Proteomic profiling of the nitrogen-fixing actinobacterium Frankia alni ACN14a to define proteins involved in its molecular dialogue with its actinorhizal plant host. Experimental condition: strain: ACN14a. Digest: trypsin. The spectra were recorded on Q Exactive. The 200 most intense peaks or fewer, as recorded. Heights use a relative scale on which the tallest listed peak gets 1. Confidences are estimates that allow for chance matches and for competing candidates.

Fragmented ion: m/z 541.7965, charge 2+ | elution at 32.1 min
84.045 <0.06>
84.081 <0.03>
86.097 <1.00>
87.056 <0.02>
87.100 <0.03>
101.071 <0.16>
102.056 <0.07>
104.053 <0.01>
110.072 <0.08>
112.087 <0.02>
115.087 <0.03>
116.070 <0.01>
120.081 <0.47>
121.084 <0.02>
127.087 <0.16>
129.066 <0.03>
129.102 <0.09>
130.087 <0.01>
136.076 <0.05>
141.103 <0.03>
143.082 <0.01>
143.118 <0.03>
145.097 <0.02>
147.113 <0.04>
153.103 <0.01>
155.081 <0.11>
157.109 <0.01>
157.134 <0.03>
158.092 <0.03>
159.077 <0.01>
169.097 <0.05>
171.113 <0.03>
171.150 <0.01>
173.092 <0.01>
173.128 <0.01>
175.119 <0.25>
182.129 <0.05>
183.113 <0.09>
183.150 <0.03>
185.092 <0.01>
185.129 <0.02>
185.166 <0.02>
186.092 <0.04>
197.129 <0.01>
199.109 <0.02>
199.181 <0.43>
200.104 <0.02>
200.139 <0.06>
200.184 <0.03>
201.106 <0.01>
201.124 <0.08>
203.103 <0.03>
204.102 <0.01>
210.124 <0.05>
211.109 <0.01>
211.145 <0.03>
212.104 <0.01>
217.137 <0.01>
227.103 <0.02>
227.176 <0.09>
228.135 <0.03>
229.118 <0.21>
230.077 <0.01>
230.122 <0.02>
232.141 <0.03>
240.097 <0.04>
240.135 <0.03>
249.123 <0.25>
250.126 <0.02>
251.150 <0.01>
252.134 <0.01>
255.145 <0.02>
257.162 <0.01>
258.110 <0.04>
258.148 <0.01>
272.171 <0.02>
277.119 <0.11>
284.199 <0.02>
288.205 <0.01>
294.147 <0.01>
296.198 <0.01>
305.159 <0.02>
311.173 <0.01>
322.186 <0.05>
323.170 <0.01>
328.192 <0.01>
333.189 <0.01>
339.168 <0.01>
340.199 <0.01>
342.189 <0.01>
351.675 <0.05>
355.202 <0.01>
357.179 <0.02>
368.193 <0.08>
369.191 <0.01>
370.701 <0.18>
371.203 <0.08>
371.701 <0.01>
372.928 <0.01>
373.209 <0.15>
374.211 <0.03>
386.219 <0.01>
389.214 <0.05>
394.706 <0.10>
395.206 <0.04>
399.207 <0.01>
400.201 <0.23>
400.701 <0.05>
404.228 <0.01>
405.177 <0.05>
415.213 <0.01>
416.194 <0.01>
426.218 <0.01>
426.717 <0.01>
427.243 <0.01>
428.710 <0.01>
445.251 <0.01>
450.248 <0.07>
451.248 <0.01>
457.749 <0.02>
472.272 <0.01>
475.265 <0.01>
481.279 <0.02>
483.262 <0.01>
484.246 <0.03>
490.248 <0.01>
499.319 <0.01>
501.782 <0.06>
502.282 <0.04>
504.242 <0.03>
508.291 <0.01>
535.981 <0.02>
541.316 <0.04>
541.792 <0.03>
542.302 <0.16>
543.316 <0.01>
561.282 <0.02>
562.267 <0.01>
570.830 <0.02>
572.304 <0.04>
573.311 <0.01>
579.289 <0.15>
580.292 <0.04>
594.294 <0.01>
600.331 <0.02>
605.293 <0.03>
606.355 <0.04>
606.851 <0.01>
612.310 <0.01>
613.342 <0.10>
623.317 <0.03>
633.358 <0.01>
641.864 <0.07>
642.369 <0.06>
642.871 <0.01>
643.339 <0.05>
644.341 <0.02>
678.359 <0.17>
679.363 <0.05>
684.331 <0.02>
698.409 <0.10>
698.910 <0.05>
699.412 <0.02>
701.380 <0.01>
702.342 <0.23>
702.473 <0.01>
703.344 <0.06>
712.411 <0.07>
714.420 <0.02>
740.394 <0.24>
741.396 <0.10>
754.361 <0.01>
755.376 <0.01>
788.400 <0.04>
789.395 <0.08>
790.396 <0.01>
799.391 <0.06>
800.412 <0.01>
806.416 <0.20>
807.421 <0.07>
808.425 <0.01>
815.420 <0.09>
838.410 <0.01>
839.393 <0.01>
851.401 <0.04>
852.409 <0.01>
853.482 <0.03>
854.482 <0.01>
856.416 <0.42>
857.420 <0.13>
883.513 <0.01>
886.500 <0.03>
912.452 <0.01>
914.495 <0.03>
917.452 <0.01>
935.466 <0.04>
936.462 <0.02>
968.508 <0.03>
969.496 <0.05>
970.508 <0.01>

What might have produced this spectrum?
* IIGPPTDVDR 99%

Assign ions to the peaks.
86.097 imm(L/I), 87.100 imm(L/I) 13C, 112.087 imm(R-NH3), 157.109 y1-H2O, 158.092 y1-NH3, 175.119 y1, 199.181 a2, 200.184 a2 13C, 227.176 b2, 252.134 internal GPP, 284.199 b3, 294.147 y5-H2O++, 351.675 y6++, 371.203 y3-H2O, 389.214 y3, 400.201 y7++, 400.701 y7++ 13C, 428.710 y8++, 504.242 y4, 541.792 prec++, 605.293 y5, 684.331 y6-H2O, 702.342 y6, 703.344 y6 13C, 799.391 y7, 838.410 y8-H2O, 839.393 y8-NH3, 856.416 y8, 857.420 y8 13C, 969.496 y9, 970.508 y9 13C
Probably mixed in: FEQVEQFR/2 at m/z 541.77, with 277.119 b2, 322.186 y2, 405.177 b3, 450.248 y3, 579.289 y4, 678.359 y5, 806.416 y6